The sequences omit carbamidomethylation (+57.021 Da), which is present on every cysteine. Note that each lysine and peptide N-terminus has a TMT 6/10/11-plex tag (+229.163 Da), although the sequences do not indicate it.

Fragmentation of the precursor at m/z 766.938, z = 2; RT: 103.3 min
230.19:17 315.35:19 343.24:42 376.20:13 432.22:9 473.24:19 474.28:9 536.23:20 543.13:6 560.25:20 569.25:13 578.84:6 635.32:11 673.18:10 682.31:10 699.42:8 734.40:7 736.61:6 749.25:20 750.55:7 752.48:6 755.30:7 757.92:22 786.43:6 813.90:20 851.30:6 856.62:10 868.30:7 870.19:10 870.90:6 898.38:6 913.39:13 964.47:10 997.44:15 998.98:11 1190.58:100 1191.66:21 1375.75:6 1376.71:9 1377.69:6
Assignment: LPEIWETLFR (0.99)
PTMs: only the fixed ones
Monoisotopic mass: 1531.8602 Da
Explained intensity: 47%
Cleavages seen: 5 of 9
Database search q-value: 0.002
Protein's organism: Homo sapiens
Observed mass: 1531.861 Da
Fragment ions: 1190.58 (y(9)+), 343.24 (b(1)+), 757.92 (prec-H2O++), 1191.66 (y(9)+ iso1), 536.23 (y(4)+), 997.44 (b(6)+), 569.25 (b(3)+), 964.47 (y(7)+), 682.31 (b(4)+), 868.30 (b(5)+), 851.30 (y(6)+)

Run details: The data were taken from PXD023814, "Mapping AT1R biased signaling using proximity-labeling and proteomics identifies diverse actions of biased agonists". Sample species: Homo sapiens. Doxycycline-induced AT1R-APEX cells, biotin-phenol/H2O2 labeling, TCA precipitation, streptavidin enrichment, LysC/trypsin on-bead digestion, SL-TMT labeling and pooling, Sep-Pak C18; Orbitrap Fusion / Fusion Lumos LC-MS/MS. Recorded for this sample: material: cells (streptavidin-enriched proximity-labeled proteins); genotype: doxycycline-inducible AT1R-APEX overexpression; extract: biotin-streptavidin enrichment; method: TMT multiplexed labeling, Orbitrap. The peptides come from proteins digested with trypsin. Peptide fragmentation: CID. The fragment scans are low resolution (about ±0.5 m/z).